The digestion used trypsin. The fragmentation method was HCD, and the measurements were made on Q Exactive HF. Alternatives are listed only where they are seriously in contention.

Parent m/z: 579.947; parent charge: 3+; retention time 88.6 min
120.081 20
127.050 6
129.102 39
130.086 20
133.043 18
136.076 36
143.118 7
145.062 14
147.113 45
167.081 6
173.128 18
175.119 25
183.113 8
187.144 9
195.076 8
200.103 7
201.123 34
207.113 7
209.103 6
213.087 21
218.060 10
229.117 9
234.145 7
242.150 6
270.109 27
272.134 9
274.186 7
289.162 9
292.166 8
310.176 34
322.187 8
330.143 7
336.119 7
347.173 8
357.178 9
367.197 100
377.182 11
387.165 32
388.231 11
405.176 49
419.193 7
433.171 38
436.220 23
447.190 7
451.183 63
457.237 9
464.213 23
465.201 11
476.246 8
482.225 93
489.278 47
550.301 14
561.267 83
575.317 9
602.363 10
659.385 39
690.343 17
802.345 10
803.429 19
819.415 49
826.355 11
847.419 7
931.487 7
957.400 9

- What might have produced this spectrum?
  {"QFAQDETVC[Carbamidomethyl]GITVNR": "99%"}

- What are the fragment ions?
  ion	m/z
y1	175.119
y2	289.162
y3	388.231
y4	489.278
y5	602.363
y6	659.385
y7	819.415
b3	347.173
y2-NH3	272.134
b3-NH3	330.143
b7-H2O	802.345
Imm-F	120.081
Imm-C(cam)	133.043
Probable co-eluting peptide: DLQLDVTEAR [z=2] - b2 229.117, b3 357.178, y4 476.246, y5 575.317, y6 690.343, y7 803.429, y8 931.487